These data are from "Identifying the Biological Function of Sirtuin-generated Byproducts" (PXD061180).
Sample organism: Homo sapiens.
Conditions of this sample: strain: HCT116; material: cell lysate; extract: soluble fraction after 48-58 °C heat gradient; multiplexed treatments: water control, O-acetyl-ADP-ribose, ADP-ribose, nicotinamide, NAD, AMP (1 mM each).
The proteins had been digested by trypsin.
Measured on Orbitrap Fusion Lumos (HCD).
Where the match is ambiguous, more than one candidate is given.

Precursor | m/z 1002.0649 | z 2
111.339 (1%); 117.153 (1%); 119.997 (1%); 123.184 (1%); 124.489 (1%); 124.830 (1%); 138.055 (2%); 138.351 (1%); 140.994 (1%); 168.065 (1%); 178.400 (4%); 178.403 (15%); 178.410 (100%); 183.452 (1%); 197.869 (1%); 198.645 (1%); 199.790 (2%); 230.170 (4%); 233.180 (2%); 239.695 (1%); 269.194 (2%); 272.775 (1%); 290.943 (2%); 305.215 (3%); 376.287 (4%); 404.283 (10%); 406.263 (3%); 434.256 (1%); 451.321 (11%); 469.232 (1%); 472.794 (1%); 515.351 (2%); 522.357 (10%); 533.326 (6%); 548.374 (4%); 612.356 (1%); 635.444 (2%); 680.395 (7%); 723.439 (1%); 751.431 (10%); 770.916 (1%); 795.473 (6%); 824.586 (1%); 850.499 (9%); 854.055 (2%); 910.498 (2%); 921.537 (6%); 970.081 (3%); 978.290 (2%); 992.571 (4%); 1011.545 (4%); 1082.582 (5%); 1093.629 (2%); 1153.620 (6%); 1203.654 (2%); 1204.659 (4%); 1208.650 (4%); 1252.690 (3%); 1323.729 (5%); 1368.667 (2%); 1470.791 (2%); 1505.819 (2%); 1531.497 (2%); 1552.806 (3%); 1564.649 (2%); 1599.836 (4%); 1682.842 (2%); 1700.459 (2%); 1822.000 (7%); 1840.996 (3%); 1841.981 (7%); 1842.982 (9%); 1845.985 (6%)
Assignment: (tmtpro)-VEFAVAATDC(cam)IAK(tmtpro) 99%
PTMs: a TMTpro tag on the N-terminus, carbamidomethylation on C10 and a TMTpro tag on K13
Molecular formula: C77[13C]14H149N17[15N]4O26S
Calculated monoisotopic mass: 2002.1054 Da
Intensity explained: 37%
Measured neutral mass: 2002.115 Da
Termini: one end was not made by the enzyme
Annotated peaks: y1 (451.32), y2 (522.36), y3 (635.44), y4 (795.47), y5 (910.50), y6 (1011.55), y7 (1082.58), y8 (1153.62), y9 (1252.69), y10 (1323.73), y11 (1470.79), y12 (1599.84), b1 (404.28), b2 (533.33), b3 (680.40), b4 (751.43), b5 (850.50), b6 (921.54), b7 (992.57), b8 (1093.63), b9 (1208.65), b12 (1552.81), a1 (376.29), a4 (723.44), whole tag (305.22)